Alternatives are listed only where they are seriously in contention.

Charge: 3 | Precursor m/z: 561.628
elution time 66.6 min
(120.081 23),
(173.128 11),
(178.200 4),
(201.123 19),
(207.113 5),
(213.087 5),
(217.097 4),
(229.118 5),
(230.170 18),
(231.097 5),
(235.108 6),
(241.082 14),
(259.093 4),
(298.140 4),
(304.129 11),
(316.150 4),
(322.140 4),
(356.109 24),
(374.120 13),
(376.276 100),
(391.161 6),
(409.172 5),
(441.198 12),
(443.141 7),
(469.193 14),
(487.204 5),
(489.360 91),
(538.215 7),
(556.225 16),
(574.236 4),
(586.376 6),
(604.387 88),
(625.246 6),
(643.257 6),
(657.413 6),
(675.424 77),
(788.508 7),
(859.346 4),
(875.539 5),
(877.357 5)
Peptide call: EEDLSSFSIADLK[+229.1629]
Confidence: 99%
Elemental formula: C71[13C]4H120N15[15N]O27
Theoretical neutral mass: 1681.8613 Da
Share of listed intensity explained: 92%
Bond coverage: 10 of 12
Source protein: Leukotriene A-4 hydrolase (Lta4h, P24527)
Taxon: Mus musculus
Assignments:
(120.081 23) (immonium F),
(173.128 11) (internal LS-CO),
(178.200 4) (n/a),
(201.123 19) (internal LS),
(207.113 5) (internal SF-CO),
(213.087 5) (n/a),
(217.097 4) (internal SF-H2O),
(229.118 5) (internal DL),
(230.170 18) (cleaved tag),
(231.097 5) (a2),
(235.108 6) (internal SF),
(241.082 14) (b2-H2O),
(259.093 4) (b2),
(298.140 4) (internal DLS-H2O),
(304.129 11) (internal SSF-H2O),
(316.150 4) (internal DLS),
(322.140 4) (internal SSF),
(356.109 24) (b3-H2O),
(374.120 13) (b3),
(376.276 100) (y1),
(391.161 6) (n/a),
(409.172 5) (internal SSFS),
(441.198 12) (n/a),
(443.141 7) (n/a),
(469.193 14) (b4-H2O),
(487.204 5) (b4),
(489.360 91) (y2),
(538.215 7) (n/a),
(556.225 16) (b5-H2O),
(574.236 4) (b5),
(586.376 6) (y3-H2O),
(604.387 88) (y3),
(625.246 6) (n/a),
(643.257 6) (b6-H2O),
(657.413 6) (y4-H2O),
(675.424 77) (y4),
(788.508 7) (y5),
(859.346 4) (n/a),
(875.539 5) (y6),
(877.357 5) (b8-H2O)

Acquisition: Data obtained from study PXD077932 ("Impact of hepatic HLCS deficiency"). Organism(s): Mus musculus. Conditions of this sample: run type: fraction series; material: liver; genotype: Hlcs floxed; time: 24 h fasted; tmt mix: eGFP-injected control and iCre-injected Hlcs liver knockout; fraction: 17. Proteolytic enzyme: trypsin. Tandem mass spectra were obtained on Orbitrap Fusion Lumos by means of HCD fragmentation.